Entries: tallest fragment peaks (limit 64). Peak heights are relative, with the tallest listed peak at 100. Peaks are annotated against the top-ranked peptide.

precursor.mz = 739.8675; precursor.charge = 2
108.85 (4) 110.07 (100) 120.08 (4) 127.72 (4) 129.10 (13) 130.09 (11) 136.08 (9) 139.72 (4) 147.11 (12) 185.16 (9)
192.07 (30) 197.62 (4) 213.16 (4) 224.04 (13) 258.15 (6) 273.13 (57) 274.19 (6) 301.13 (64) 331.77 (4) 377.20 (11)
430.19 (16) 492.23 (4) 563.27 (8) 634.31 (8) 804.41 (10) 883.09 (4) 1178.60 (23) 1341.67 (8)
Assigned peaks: y1 +K at 147.11 | y3 +TE at 377.20 | y4 +D at 492.23 | y5 +A at 563.27 | y6 +A at 634.31 | y8 +GI at 804.41 | y11 +FNI at 1178.60 | y12 +Y at 1341.67 | b2 +HY at 301.13 | y1-H2O at 129.10 | y1-NH3 at 130.09 | y2-H2O at 258.15 | b3-H2O at 430.19 | a2 at 273.13 | Imm-H at 110.07 | Imm-F at 120.08 | Imm-Y at 136.08
Plausible peptides:
#1 HYFNIGIAADTEK 99%
Theoretical neutral mass: 1477.7201 Da | Error: +0.2 ppm | Intensity explained: 81% | Bonds covered: 8 of 12 | Precursor neutral mass: 1477.720 Da | Order not shown by the fragments: F3-I5, G6-I7, T11-E12

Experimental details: The origin of the sample is Bacillus subtilis subsp. subtilis str. 168. Conditions of this sample: strain: 168. Digested with trypsin. Spectra from Q Exactive.